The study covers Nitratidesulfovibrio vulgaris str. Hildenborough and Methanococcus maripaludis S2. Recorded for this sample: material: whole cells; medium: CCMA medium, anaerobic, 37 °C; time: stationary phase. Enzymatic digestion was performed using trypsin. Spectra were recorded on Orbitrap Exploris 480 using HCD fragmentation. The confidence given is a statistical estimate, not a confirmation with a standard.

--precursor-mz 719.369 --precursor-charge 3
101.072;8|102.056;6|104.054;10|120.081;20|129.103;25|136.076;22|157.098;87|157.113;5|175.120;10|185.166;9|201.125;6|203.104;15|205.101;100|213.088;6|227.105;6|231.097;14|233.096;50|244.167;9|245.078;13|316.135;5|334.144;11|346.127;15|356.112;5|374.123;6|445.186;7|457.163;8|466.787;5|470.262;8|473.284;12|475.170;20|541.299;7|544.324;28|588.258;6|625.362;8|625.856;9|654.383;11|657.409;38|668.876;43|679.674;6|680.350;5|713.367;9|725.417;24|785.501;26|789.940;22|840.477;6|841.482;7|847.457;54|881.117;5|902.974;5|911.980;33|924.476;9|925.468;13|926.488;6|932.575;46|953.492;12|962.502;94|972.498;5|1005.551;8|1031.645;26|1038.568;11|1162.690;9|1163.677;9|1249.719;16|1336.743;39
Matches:
1. TMTEDEISSMVFKLANAIR, probability 99%
Mods: none
Calculated monoisotopic mass: 2155.0653 Da
Explained intensity: 74%
Bond coverage: 15 of 18
Protein match: Transcriptional regulator, putative (DVU_3080, Q726M6)
Precursor neutral mass: 2155.085 Da
Peaks accounted for:
  175.120 y1
  473.284 y4
  544.324 y5
  657.409 y6
  785.501 y7
  932.575 y8
  466.787 y8++
  1031.645 y9
  1162.690 y10
  1249.719 y11
  625.362 y11++
  1336.743 y12
  668.876 y12++
  725.417 y13++
  789.940 y14++
  847.457 y15++
  911.980 y16++
  962.502 y17++
  233.096 b2
  334.144 b3
  902.974 y16-H2O++
  953.492 y17-H2O++
  316.135 b3-H2O
  445.186 b4-H2O
  205.101 a2
  713.367 p-H2O+++
  201.125 internal-IS
  203.104 internal-TE-CO
  213.088 internal-TE-H2O
  231.097 internal-TE
  245.078 internal-ED
  346.127 internal-TED
  356.112 internal-EDE-H2O
  374.123 internal-EDE
  475.170 internal-TEDE
  102.056 immonium E
  104.054 immonium M
  120.081 immonium F
Probably mixed in: IPLEVEGADILYSVIAPEPK [z=3] - y2 244.167, y4 470.262, y5 541.299, y6 654.383, b9 924.476